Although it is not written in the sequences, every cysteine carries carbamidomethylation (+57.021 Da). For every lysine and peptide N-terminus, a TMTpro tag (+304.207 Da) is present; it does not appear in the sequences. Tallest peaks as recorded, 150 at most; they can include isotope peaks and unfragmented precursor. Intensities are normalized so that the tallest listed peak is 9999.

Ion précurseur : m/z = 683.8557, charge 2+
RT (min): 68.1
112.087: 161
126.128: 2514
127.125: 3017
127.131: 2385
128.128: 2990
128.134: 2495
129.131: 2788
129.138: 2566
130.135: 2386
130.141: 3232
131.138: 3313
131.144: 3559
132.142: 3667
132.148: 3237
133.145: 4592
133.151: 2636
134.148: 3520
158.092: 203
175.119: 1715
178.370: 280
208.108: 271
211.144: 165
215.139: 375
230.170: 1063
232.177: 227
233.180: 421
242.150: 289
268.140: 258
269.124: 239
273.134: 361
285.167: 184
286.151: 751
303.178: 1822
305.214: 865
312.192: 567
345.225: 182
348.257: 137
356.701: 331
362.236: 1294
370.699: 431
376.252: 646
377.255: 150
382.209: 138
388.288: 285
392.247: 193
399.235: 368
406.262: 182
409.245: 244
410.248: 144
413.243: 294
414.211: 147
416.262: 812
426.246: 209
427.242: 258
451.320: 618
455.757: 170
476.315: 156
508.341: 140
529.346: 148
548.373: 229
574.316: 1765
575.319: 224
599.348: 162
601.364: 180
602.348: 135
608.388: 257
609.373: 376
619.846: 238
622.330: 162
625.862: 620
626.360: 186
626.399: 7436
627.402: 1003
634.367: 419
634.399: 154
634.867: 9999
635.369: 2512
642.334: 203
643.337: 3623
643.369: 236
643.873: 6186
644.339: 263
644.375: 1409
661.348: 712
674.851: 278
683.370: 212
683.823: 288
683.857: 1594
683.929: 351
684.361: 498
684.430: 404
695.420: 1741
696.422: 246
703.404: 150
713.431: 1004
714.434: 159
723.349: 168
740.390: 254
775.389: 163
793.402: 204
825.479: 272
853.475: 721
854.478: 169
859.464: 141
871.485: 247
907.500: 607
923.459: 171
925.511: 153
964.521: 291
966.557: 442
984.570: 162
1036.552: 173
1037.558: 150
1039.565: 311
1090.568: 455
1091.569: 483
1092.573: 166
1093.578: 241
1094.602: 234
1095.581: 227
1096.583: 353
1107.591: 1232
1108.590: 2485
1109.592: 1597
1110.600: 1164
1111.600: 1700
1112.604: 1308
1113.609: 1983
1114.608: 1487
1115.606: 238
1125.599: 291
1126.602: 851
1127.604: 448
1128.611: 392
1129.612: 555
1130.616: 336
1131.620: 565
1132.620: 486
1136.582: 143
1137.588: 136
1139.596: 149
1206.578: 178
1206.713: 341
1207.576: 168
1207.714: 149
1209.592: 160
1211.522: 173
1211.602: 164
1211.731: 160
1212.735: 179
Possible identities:
#1 GPDS[Phospho]PLLQR | high, 99%
PTMs: phosphorylation on S4
Theoretical neutral mass: 1365.6978 Da
Mass error: -0.7 ppm
Explained intensity: 66%
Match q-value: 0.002
Species: Mus musculus
Precursor neutral mass: 1365.697 Da
Residues the ladder does not order: P2-D3
Peak assignments: 112.087 immonium R-17; 126.128 reporter; 127.125 reporter; 127.131 reporter; 128.128 reporter; 128.134 reporter; 129.131 reporter; 129.138 reporter; 130.135 reporter; 130.141 reporter; 131.138 reporter; 131.144 reporter; 132.142 reporter; 132.148 reporter; 133.145 reporter; 133.151 reporter; 134.148 reporter; 158.092 y1-17; 175.119 y1; 211.144 int(PL); 242.150 int(LQ); 285.167 y2-18; 286.151 y2-17; 303.178 y2; 305.214 intact tag; 362.236 b1; 399.235 y3-17; 416.262 y3; 529.346 y4; 574.316 b3; 575.319 b3 iso1; 609.373 y5-17; 626.399 y5; 627.402 y5 iso1; 634.867 p-98^2; 635.369 p-98^2 iso1; 643.337 b4-98; 644.339 b4-98 iso1; 674.851 p-18^2; 683.857 p^2; 684.361 p^2 iso1; 695.420 y6-98; 696.422 y6-98 iso1; 740.390 b5-98; 775.389 y6-18; 793.402 y6; 853.475 b6-98; 854.478 b6-98 iso1; 907.500 y8-98; 966.557 b7-98

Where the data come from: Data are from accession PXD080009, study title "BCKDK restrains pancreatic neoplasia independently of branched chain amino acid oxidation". The sample was taken from Mus musculus. Sample conditions: material: pancreas tissue; extract: phosphopeptide enrichment (Fe-NTA). The proteins were cleaved with trypsin. Fragmentation: HCD; instrument: Orbitrap Fusion Lumos.